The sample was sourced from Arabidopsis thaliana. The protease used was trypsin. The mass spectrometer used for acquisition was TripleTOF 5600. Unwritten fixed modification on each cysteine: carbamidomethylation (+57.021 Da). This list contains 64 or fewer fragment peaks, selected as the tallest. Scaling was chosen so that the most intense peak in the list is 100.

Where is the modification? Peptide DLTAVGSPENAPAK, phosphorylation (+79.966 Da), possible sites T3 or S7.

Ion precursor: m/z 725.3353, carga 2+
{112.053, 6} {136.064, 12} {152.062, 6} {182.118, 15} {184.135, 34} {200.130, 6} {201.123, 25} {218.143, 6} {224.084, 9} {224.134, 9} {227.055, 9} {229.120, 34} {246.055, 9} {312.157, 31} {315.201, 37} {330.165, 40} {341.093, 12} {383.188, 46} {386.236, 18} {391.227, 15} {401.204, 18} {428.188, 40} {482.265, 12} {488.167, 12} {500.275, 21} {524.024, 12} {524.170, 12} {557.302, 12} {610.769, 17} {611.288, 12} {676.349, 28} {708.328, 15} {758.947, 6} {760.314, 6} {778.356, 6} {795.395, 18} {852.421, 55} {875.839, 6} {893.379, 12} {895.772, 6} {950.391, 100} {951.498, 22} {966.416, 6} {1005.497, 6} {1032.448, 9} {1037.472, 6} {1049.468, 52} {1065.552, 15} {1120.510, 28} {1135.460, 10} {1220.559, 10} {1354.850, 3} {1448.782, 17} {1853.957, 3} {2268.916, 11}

Checked against b3 at 330.165, y10 at 1049.468 and y11 at 1120.510: S7 fits, no fit for T3. Localized to S7: DLTAVGS[+79.9663]PENAPAK.

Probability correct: 99%
Annotation: y3 (315.201); y4 (386.236); y8 (893.379); y10 (1049.468); y11 (1120.510); y12^2+ (611.288); b2 (229.120); b3 (330.165); b4 (401.204); b5 (500.275); b6 (557.302); b9 (950.391); b11 (1135.460); y8-98 (795.395); y10-98 (951.498); y10-17 (1032.448); b3-18 (312.157); b4-18 (383.188); b5-18 (482.265); b9-98 (852.421); b11-98 (1037.472); a2 (201.123); precursor-98^2+ (676.349)